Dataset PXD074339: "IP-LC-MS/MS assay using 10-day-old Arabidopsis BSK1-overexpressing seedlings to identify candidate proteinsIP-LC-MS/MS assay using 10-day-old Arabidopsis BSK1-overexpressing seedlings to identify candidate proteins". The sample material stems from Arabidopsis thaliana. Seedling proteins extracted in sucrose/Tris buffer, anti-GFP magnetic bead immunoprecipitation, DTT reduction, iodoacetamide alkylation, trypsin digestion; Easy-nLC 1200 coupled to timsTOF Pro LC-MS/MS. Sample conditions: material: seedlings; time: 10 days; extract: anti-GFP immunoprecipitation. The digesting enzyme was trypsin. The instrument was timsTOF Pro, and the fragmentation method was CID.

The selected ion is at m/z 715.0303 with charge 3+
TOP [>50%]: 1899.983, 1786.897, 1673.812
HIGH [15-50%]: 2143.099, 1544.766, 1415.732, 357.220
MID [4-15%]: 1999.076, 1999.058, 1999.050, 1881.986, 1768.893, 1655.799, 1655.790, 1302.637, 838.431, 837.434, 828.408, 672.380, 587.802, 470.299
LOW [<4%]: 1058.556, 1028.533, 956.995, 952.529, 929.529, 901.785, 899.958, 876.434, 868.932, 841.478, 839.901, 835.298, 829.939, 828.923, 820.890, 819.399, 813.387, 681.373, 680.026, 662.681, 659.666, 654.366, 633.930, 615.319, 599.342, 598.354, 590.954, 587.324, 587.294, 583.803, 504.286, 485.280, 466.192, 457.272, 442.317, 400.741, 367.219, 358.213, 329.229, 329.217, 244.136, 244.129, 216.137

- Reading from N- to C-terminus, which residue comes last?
  It is lysine (K).

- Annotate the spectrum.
  y4 (504.286), y6 (672.380), y7++ (400.741), y8 (929.529), y9 (1058.556), y10++ (587.294), y11 (1302.637), y12 (1415.732), y13 (1544.766), y14 (1673.812), y15 (1786.897), y16 (1899.983), y17 (1999.050), y18++ (1028.533), b3 (244.129), b4 (357.220), b5 (470.299), b6 (599.342), b8 (841.478), y6-H2O (654.366), y14-H2O (1655.790), y14-H2O++ (828.408), y15-H2O (1768.893), y16-H2O (1881.986), a3 (216.137), prec (2143.099)

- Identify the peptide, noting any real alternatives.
  SGVIIEEIEDEEKPAKDNK, probability 0.99